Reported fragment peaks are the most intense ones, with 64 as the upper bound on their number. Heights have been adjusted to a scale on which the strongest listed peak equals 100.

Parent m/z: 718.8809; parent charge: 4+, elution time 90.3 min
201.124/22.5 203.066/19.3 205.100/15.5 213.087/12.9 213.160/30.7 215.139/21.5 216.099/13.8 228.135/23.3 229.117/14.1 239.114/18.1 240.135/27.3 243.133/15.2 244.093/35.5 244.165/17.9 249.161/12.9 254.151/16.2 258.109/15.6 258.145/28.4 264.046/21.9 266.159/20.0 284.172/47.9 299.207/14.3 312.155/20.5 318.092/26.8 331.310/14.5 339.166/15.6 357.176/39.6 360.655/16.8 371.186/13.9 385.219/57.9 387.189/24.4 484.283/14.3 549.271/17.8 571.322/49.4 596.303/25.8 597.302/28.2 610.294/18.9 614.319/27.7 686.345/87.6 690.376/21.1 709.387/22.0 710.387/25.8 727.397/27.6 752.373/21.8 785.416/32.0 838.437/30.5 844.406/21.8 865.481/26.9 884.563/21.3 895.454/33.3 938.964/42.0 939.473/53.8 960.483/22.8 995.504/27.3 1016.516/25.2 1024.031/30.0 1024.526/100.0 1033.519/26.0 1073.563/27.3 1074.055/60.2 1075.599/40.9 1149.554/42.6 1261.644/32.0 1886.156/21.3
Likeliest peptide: VGTLDQLVGLSDDLGKLDTFVDSVTHK
Match confidence: 99%
Elemental formula: C126H206N32O44
Matched intensity: 64%
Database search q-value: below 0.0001
Measured neutral mass: 2871.494 Da
Residues the ladder does not order: V1-T3, L4-Q6, D12-K16, L17-D18, T19-F20, H26-K27
Annotation: 201.124 int LS, 203.066 int SD, 213.160 int LV, 215.139 int TL, 216.099 int DQ-CO, 229.117 int LD, 239.114 int TH, 240.135 b(3)-H2O, 244.093 int DQ, 258.145 b(3), 266.159 y(2)-H2O, 284.172 y(2), 299.207 int LGK, 318.092 int SDD, 357.176 int LDQ, 385.219 y(3), 387.189 int GTLD, 484.283 y(4), 571.322 y(5), 596.303 b(6)-H2O, 597.302 y(16)+++, 614.319 b(6), 686.345 y(6), 709.387 b(7)-H2O, 727.397 b(7), 785.416 y(7), 865.481 b(9)-H2O, 895.454 y(16)++, 938.964 y(17)++, 939.473 y(17)++ isotope, 995.504 y(18)++, 1016.516 y(9)-NH3, 1024.031 y(19)++, 1033.519 y(9), 1073.563 y(20)++, 1074.055 y(20)++ isotope, 1261.644 y(11)

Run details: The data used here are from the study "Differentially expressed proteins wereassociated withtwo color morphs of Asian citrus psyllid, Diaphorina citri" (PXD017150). The sample was taken from Diaphorina citri. Cleavage enzyme: trypsin. Analysis was carried out on Q Exactive.